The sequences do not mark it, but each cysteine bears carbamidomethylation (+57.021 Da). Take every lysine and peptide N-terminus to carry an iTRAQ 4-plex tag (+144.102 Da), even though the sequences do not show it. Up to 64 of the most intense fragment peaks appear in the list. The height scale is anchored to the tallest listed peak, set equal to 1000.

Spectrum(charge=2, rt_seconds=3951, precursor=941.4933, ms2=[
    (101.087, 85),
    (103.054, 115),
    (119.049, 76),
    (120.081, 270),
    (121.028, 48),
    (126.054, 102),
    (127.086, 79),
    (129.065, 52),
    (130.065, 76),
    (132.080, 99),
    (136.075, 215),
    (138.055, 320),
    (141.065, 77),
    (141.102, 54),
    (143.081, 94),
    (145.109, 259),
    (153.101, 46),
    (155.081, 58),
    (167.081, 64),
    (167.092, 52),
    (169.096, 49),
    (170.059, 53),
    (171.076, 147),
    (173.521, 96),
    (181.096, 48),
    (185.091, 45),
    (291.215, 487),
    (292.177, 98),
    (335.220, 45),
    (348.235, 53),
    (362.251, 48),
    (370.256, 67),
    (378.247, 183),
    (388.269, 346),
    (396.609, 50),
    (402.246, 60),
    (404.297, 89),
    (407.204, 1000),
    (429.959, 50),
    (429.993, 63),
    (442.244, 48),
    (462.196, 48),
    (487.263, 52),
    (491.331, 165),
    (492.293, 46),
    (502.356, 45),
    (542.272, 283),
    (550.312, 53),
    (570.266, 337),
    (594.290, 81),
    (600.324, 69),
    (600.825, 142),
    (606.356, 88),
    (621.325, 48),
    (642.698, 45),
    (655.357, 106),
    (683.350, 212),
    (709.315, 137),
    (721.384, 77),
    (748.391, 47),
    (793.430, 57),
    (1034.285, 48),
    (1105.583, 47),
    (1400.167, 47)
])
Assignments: b2 = 407.204 | y1 = 291.215 | b3 = 570.266 | a3 = 542.272 | imm F = 120.081 | tag ion = 145.109 | imm Y = 136.075 | b4 = 683.350 | y2 = 378.247 | y3 = 491.331 | a4 = 655.357 | b1 = 292.177 | y4 = 606.356 | int. PPVNAD = 594.290 | y5 = 721.384 | y10^2 = 600.324
Leading candidate: FDYIPPVNADDLSK
Estimated confidence: 0.99
PTMs: only the fixed ones | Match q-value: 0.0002 | Source protein: Thrombospondin-2 (THBS2, P35442) | Position in protein: 60-73 | Organism: Homo sapiens | Measured neutral mass: 1880.972 Da | Order not shown by the fragments: P5-A9

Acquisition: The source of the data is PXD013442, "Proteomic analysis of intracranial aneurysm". Species sampled: Homo sapiens. Sample details: material: brain vessel tissue; groups in itraq mix: control and three intracranial aneurysm subgroups (pooled). Cleaved with trypsin. Instrument = LTQ Orbitrap; fragmentation = HCD.